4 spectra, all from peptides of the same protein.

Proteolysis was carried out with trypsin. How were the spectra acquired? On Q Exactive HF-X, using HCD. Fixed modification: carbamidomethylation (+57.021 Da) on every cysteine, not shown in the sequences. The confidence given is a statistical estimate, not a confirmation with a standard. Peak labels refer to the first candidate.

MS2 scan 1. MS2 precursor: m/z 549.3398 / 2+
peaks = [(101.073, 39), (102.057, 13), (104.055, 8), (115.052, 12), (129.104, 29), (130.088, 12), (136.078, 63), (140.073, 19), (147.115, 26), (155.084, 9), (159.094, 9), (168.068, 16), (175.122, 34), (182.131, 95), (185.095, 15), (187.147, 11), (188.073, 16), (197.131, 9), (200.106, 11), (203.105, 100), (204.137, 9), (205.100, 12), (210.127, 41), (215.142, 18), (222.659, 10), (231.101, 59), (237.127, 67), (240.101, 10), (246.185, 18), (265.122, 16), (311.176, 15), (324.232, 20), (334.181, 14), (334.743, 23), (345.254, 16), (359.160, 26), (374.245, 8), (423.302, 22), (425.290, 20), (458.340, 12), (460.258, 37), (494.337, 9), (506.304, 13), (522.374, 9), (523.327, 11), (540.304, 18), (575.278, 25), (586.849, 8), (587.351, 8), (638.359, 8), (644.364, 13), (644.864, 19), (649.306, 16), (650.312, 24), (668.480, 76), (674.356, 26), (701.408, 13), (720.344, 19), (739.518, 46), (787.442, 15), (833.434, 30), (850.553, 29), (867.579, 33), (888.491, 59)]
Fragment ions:
  101.073 imm(Q)
  102.057 imm(E)
  129.104 y1-H2O
  130.088 y1-NH3
  147.115 y1
  203.105 a2
  231.101 b2
  246.185 y2
  324.232 internal PLL
  334.743 y6 2+
  345.254 y3
  359.160 b3
  423.302 internal PLLV
  458.340 y4
  522.374 internal PLLVV
  668.480 y6
  739.518 y7
  850.553 y8-NH3
  867.579 y8
Leading candidate: TEQAPLLVVK (0.99)

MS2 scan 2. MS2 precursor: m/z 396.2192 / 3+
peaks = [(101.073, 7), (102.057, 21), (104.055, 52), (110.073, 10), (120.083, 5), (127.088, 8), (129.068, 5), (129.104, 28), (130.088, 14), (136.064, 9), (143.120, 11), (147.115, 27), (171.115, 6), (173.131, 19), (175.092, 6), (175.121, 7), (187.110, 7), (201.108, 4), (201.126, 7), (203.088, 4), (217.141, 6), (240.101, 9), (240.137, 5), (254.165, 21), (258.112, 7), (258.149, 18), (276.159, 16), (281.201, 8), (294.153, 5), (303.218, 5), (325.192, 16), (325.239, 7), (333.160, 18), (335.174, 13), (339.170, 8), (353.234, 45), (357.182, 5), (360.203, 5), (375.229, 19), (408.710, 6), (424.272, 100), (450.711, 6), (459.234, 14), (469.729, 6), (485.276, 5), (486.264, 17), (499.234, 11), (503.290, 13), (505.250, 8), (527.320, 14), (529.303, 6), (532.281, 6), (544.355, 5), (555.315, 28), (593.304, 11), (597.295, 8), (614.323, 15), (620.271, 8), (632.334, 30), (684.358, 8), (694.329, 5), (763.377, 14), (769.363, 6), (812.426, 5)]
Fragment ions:
  101.073 imm(Q)
  102.057 imm(E)
  104.055 imm(M)
  129.104 y1-H2O
  130.088 y1-NH3
  143.120 internal VA-CO
  147.115 y1
  171.115 internal VA
  175.092 internal AM-CO
  203.088 internal AM
  240.101 internal EQ-H2O
  254.165 b2
  258.112 internal EQ
  258.149 y2-H2O
  276.159 y2
  325.239 a3
  339.170 internal EQV-H2O
  353.234 b3
  357.182 internal EQV
  375.229 y3
  424.272 b4
  485.276 y4-H2O
  486.264 y4-NH3
  503.290 y4
  527.320 a5
  555.315 b5
  614.323 y5-H2O
  632.334 y5
  684.358 b6
  763.377 y6
  812.426 b7
Leading candidate: RPVAMEQVEK (0.99)

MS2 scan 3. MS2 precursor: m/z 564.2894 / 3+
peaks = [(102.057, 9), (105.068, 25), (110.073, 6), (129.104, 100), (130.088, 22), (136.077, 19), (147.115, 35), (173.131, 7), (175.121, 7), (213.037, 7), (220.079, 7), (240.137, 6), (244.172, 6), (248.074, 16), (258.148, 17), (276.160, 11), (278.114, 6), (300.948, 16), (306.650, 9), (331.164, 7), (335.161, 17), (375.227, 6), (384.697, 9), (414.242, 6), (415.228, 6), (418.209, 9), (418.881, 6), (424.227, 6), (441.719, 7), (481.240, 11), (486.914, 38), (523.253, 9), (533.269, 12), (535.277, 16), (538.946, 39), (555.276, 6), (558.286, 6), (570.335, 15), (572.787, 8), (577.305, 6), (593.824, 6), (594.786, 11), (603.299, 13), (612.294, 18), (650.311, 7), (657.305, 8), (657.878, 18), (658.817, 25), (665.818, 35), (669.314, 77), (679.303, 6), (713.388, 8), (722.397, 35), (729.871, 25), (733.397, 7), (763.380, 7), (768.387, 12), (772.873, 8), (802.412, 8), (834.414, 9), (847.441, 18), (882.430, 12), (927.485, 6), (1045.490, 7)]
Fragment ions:
  102.057 imm(E)
  129.104 y1-H2O
  130.088 y1-NH3
  147.115 y1
  220.079 a2
  248.074 b2
  258.148 y2-H2O
  276.160 y2
  331.164 b5 2+
  375.227 y3
  535.277 y13 3+
  558.286 precursor-H2O 3+
  593.824 y10 2+
  594.786 b10 2+
  650.311 b11-NH3 2+
  657.878 y11 2+
  658.817 b11 2+
  713.388 y12-H2O 2+
  722.397 y12 2+
  763.380 y6
  772.873 b13 2+
  802.412 y13 2+
  834.414 y7
Leading candidate: SCEKRPVAMEQVEK (0.99)

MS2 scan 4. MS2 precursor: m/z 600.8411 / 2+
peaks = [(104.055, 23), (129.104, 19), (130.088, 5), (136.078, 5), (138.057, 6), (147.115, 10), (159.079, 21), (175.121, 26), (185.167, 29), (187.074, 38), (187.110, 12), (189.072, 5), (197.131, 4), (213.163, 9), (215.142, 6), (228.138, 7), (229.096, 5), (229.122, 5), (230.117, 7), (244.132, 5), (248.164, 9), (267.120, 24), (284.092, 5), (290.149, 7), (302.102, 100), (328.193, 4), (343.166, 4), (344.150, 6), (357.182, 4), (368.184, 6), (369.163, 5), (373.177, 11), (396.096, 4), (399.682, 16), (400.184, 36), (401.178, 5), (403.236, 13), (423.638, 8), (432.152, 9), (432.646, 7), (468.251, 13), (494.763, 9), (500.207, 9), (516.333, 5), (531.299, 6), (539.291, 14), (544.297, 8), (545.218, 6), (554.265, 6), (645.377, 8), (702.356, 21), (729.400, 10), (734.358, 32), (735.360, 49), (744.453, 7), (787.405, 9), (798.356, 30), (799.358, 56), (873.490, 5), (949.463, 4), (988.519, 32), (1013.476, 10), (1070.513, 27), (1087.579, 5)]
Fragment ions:
  175.121 y1
  185.167 a2
  213.163 b2
  328.193 b3
  494.763 y8 2+
  516.333 y4
  544.297 y9 2+
  645.377 y5
  744.453 y6
  873.490 y7
  988.519 y8
  1087.579 y9
Leading candidate: IVDEVENKVR (0.99)

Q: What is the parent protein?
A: Transcriptional repressor NrdR (nrdR, A0A2R7ZZ69, Carnobacterium divergens).

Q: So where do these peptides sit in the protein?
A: TEQAPLLVVK (44-53), SCEKRPVAMEQVEK (73-86), RPVAMEQVEK (77-86), IVDEVENKVR (87-96).

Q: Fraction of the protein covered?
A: 34 of 152 residues, which is 22%.